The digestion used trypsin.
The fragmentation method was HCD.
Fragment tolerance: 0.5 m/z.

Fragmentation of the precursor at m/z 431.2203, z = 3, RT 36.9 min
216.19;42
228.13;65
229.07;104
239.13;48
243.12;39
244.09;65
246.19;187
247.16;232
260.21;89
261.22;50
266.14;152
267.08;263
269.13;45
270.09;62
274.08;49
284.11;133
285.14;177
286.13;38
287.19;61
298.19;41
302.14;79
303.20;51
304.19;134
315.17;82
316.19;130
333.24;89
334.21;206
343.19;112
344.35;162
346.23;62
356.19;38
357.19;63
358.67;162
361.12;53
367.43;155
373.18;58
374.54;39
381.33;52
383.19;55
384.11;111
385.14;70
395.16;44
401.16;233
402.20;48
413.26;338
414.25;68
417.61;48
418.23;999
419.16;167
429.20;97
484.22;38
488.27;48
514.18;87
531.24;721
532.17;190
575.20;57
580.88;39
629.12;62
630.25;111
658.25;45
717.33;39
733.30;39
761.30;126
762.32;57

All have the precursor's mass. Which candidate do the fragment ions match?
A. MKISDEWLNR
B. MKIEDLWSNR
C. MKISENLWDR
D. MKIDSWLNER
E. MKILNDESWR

Answer: D

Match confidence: 0.99
Fragment annotation:
* 304.19 = y2 +ER
* 418.23 = y3 +N
* 531.24 = y4 +L
* 266.14 = y4^2+
* 717.33 = y5 +W
* 580.88 = y9^2+
* 260.21 = b2 +MK
* 373.18 = b3 +I
* 488.27 = b4 +D
* 761.30 = b6 +SW
* 287.19 = y2-NH3
* 401.16 = y3-NH3
* 243.12 = b2-NH3
* 356.19 = b3-NH3
* 402.20 = y3-NH3 13C
* 419.16 = y3 13C
* 532.17 = y4 13C
* 762.32 = b6 13C